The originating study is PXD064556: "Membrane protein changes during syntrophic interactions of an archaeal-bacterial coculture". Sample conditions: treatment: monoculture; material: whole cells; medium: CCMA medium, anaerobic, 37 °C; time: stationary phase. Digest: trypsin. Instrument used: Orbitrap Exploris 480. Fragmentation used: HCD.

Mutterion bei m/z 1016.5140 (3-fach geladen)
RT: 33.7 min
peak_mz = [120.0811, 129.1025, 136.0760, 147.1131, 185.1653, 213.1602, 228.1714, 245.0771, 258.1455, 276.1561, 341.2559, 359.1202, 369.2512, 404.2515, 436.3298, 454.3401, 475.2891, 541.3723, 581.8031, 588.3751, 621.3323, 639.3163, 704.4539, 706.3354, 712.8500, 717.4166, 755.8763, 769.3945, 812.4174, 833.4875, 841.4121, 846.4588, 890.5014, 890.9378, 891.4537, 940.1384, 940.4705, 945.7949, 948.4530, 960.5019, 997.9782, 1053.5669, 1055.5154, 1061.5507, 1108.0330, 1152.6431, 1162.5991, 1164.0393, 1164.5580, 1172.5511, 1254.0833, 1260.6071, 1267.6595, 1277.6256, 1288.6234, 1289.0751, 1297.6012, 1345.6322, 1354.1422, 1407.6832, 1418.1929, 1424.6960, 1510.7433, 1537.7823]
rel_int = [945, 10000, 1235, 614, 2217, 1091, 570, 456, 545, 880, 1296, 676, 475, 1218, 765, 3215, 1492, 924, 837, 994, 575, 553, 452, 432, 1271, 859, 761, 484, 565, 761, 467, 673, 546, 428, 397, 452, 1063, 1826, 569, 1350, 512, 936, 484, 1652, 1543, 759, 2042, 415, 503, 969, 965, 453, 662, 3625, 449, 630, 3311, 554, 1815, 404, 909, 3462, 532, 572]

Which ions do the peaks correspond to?
y1-18 at 129.1025; y11 at 1277.6256; y12 at 1424.6960; y22^2 at 1297.6012; b4 at 454.3401; a2 at 185.1653; y10 at 1162.5991; y24^3 at 945.7949; y23^2 at 1354.1422; y9 at 1061.5507; y19^2 at 1108.0330; y4 at 475.2891; y8 at 960.5019; b3 at 341.2559; y12^2 at 712.8500; imm(Y) at 136.0760; y3 at 404.2515; b2 at 213.1602; y5 at 588.3751; y20^2 at 1172.5511; y21^2 at 1254.0833; imm(F) at 120.0811; b9 at 1053.5669; b5 at 541.3723; y24^2 at 1418.1929; y2 at 276.1561; y6 at 717.4166; y10^2 at 581.8031; b4-18 at 436.3298; b13^2 at 755.8763; b7 at 833.4875; b10 at 1152.6431; int DEN at 359.1202; y7 at 846.4588; b11 at 1267.6595; y22-17^2 at 1289.0751; y1 at 147.1131; y13 at 1537.7823; int VK at 228.1714; y16^2 at 948.4530; b14^2 at 812.4174; y23-17^2 at 1345.6322; y11^2 at 639.3163; b8 at 890.5014; y2-18 at 258.1455; b13 at 1510.7433; y17^2 at 997.9782; y13^2 at 769.3945; int DE at 245.0771; y11-17 at 1260.6071; y15^2 at 890.9378; y20-17^2 at 1164.0393

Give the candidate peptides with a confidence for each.
LVKISYEGYVDENLFDTTNEELAKEK
Conf.: almost certain, 99%